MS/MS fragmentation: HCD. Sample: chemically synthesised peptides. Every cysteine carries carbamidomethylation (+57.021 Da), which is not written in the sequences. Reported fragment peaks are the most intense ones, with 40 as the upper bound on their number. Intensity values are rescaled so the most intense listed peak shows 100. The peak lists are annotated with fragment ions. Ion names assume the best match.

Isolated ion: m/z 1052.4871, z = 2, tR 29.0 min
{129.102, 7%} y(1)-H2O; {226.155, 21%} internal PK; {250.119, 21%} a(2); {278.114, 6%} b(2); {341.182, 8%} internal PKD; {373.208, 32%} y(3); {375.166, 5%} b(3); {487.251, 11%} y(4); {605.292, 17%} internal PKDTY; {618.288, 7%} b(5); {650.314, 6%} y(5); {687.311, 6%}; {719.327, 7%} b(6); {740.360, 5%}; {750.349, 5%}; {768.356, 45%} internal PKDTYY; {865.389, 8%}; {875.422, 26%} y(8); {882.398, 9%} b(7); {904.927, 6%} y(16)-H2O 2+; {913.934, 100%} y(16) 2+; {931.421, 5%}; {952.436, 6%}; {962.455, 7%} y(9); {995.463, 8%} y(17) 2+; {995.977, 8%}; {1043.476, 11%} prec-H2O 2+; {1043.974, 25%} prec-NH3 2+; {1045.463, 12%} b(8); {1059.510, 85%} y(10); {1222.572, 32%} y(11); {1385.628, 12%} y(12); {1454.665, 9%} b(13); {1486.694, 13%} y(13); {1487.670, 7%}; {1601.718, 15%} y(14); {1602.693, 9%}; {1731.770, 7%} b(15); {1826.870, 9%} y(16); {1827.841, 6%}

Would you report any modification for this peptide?
No, none to report.

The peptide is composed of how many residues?
Residue count: 18.

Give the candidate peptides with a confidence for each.
1. NYPKDTYYPSPGAYNPEK | firm, 99%

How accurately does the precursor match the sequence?
Taking 1052.4865 as the calculated m/z, the error equals +0.5 ppm.

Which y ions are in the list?
y3, y4, y5, y8, y9, y10, y11, y12, y13, y14, y16 and y17.

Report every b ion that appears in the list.
b2, b3, b5, b6, b7, b8, b13 and b15.

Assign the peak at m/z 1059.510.
m/z 1059.510 = y(10); the last 10 residues (PSPGAYNPEK), charge 1+.